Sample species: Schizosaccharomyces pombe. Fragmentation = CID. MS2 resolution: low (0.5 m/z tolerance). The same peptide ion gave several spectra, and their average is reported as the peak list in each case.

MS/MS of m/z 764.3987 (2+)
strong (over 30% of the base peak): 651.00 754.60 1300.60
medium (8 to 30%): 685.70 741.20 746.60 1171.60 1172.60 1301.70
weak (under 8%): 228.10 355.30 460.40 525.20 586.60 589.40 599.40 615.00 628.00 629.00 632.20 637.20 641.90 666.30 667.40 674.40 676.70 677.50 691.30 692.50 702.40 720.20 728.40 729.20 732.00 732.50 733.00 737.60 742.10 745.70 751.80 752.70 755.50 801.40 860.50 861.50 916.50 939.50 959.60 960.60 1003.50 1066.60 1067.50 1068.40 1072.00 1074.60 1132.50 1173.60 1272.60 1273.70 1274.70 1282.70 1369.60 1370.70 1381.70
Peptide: VQPAESDVLEEALK 99%
Matched intensity: 50% | Bonds covered: 8 of 13 | Source protein: Ribosome production factor 2 homolog (SPAC926.08c, Q9UUG1) | Protein positions: 234-247 | Stretches of unproven order: V1-Q2, P3-A4, D7-V8, E11-L13
Ions assigned:
m/z 228.10: b2
m/z 460.40: y4
m/z 589.40: y5
m/z 651.00: y12^2
m/z 702.40: y6
m/z 916.50: y8
m/z 939.50: b9
m/z 1003.50: y9
m/z 1132.50: y10
m/z 1300.60: y12
m/z 1301.70: y12+i
m/z 1381.70: b13